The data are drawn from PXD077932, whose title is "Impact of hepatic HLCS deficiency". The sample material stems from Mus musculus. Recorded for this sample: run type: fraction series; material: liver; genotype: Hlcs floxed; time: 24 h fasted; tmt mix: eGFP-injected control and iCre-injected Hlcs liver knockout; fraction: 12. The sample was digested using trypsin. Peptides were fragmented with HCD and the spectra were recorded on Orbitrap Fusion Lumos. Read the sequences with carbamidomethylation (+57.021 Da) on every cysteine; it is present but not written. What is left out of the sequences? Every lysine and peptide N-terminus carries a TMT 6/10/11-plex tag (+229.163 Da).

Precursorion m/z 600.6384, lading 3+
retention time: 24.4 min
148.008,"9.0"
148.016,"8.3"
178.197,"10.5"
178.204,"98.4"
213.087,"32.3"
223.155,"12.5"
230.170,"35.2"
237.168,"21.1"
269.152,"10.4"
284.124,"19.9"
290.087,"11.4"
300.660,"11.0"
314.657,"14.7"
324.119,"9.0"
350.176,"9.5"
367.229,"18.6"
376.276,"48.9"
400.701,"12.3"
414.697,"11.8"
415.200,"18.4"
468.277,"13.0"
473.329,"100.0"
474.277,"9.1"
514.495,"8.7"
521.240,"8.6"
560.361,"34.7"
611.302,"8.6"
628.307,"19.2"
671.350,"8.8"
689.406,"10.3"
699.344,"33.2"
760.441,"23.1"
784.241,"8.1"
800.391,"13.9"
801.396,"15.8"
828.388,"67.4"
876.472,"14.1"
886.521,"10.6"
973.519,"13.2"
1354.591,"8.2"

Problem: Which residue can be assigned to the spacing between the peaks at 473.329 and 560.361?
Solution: A gap of 87.032 fits serine (S), residue mass 87.032.

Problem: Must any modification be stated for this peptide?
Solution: Modifications to report: none.

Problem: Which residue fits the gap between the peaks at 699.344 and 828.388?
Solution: The match is glutamate (E): gap 129.044, residue mass 129.043.

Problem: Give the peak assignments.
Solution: 376.276 [y1 +K] | 473.329 [y2 +P] | 237.168 [y2++] | 560.361 [y3 +S] | 689.406 [y4 +E] | 760.441 [y5 +A] | 367.229 [b1 +H] | 468.277 [b2 +T] | 628.307 [b3 +C] | 314.657 [b3++] | 699.344 [b4 +A] | 350.176 [b4++] | 828.388 [b5 +E] | 414.697 [b5++] | 671.350 [a4] | 800.391 [a5] | 213.087 [int PD] | 284.124 [int PDA] | 230.170 [intact tag]

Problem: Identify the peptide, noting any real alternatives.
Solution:
* HTCAEPDAESPK (0.99)

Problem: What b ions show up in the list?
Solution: b1, b2, b3, b4 and b5.

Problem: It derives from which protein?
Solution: Type II inositol 1,4,5-trisphosphate 5-phosphatase (Inpp5b, Q8K337), residues 147 to 158.